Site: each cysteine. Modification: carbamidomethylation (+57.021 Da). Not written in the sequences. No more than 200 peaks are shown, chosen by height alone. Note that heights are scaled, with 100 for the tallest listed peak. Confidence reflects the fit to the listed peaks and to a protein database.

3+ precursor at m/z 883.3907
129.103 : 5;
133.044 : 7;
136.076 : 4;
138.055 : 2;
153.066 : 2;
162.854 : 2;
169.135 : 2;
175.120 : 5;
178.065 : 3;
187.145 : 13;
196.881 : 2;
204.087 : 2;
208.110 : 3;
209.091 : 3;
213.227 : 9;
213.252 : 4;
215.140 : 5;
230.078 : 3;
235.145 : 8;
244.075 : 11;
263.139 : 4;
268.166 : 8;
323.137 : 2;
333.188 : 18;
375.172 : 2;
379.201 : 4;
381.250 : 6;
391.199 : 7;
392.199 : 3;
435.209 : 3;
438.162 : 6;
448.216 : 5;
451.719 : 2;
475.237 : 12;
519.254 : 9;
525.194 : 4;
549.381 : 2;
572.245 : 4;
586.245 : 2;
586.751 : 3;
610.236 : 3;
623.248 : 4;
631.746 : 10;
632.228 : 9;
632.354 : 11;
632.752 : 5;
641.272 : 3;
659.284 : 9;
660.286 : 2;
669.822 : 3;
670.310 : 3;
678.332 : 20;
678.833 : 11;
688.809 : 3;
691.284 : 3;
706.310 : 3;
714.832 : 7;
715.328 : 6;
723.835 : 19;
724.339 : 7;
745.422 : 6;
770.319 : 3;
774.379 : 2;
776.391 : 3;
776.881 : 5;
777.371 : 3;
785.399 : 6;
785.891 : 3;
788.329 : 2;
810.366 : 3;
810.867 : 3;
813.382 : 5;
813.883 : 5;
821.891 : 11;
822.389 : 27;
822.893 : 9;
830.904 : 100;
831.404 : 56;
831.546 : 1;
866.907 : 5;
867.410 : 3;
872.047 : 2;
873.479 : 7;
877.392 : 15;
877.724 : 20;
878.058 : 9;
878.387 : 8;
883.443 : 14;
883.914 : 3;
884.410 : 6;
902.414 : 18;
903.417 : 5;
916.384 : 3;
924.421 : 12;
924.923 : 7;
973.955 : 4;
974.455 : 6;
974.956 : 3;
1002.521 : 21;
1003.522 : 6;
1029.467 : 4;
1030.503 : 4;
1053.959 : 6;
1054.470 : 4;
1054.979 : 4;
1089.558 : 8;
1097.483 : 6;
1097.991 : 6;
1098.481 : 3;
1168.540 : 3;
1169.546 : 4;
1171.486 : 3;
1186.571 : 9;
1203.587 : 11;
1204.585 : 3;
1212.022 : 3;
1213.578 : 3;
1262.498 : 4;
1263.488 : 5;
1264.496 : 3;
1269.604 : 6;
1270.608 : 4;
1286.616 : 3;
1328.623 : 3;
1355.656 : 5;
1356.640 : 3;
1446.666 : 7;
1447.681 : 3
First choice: QPGGDSCVDLNECSVKPGICENGR, 90%
Modifications: only the fixed ones
Formula: C104H170N34O41S3
Precursor mass error: +2.9 ppm
Explained intensity: 19%
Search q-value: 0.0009
Protein: Fibrillin-1 (fbn1, A0AC58HW06)
Protein positions: 2324-2347
Measured neutral mass: 2647.150 Da
Annotated peaks:
133.044: imm(C(cam))
175.120: y1
208.110: b2-H2O
209.091: b2-NH3
323.137: b4-NH3
438.162: b5-NH3
525.194: b6-NH3
788.329: y7-NH3
810.366: y14++
810.867: y14++ isotope
866.907: y15++
867.410: y15++ isotope
877.392: p-H2O+++
877.724: p-H2O+++ isotope
878.058: p-H2O+++ 2nd isotope
878.387: p-H2O+++ 3rd isotope
902.414: y8
903.417: y8 isotope
924.421: y16++
924.923: y16++ isotope
973.955: y17++
974.455: y17++ isotope
974.956: y17++ 2nd isotope
1030.503: y9
1097.483: y19++
1097.991: y19++ isotope
1212.022: y22++

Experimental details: The sample was obtained from Danio rerio. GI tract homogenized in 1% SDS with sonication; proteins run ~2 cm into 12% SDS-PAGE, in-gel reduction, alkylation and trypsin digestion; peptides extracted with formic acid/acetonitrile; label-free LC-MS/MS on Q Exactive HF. Proteins were digested with trypsin. How were the spectra acquired? On Q Exactive HF, using HCD.